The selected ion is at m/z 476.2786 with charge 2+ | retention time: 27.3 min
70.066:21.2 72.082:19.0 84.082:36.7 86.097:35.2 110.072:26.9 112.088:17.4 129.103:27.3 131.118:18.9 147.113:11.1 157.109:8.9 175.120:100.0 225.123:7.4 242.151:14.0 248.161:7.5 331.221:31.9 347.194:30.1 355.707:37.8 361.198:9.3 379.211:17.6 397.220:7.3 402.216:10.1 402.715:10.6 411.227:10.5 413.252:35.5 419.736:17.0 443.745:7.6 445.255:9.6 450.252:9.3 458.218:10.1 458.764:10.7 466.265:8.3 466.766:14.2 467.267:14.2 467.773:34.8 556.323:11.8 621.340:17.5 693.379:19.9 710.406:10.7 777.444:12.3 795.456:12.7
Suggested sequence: LQHLERR (confident, 99%)
Elemental formula: C40H70N16O11
Monoisotopic mass: 950.5410 Da
Error: +1.7 ppm
Backbone bonds with an ion: 5 of 6
Source protein: Testis-specific Y-encoded-like protein 5 (TSPYL5, Q86VY4)
Location: 235-241
Taxon: Homo sapiens
Order taken from the database: L4-E5
Peak annotations: Imm-L/I = 86.10 | Imm-H = 110.07 | Imm-R-NH3 = 112.09 | y1-H2O = 157.11 | y1 = 175.12 | b2-NH3 = 225.12 | b2 = 242.15 | y2 = 331.22 | y5-NH3^2+ = 347.19 | y5^2+ = 355.71 | b3-H2O = 361.20 | b3 = 379.21 | y6-NH3^2+ = 411.23 | y6^2+ = 419.74 | parent-H2O^2+ = 467.27 | parent-NH3^2+ = 467.77 | y4-NH3 = 556.32 | b5 = 621.34 | y5-NH3 = 693.38 | y5 = 710.41 | b6 = 777.44

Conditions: The sample material stems from Homo sapiens. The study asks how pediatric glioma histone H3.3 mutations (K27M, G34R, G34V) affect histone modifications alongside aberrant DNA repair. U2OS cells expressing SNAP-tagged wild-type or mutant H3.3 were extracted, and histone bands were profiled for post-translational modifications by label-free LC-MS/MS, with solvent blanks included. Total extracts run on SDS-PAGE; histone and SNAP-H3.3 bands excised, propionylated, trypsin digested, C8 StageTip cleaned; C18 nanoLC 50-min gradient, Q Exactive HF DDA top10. Experimental condition: strain: U2OS; material: cells (histone gel bands from total extract). The protease here was trypsin. Precursors were fragmented using HCD; instrument: Q Exactive HF.